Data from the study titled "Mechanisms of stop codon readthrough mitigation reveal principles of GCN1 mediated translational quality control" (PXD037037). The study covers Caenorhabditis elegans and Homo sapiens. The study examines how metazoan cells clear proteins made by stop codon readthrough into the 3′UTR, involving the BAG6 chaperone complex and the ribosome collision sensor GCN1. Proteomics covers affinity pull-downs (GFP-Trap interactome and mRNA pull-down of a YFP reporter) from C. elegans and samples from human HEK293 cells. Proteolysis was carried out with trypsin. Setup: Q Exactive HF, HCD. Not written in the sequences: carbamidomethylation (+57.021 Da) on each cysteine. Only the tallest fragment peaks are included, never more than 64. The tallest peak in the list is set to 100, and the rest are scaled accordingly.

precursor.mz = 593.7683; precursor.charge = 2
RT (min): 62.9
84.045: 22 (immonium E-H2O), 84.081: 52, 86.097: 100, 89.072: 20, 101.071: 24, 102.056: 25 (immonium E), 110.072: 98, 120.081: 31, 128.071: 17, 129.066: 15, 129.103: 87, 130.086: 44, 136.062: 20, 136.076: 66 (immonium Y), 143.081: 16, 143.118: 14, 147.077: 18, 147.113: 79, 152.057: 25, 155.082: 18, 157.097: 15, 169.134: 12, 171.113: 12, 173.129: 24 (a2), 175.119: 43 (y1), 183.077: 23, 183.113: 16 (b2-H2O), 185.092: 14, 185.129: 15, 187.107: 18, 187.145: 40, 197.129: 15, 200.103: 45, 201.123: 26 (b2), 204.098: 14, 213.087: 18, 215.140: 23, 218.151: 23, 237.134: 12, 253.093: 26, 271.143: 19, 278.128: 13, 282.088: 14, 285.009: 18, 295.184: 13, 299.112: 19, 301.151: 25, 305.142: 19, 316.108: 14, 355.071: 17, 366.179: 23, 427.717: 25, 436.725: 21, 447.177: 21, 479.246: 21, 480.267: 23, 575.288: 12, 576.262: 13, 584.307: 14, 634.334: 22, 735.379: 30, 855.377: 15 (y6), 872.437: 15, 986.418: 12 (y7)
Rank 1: VTMCEYEVR, high
PTMs: only the fixed ones | Molecular formula: C49H79N13O17S2 | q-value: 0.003 | Taxon: Caenorhabditis elegans | Observed mass: 1185.522 Da | Order taken from the database: V1-T2, C4-V8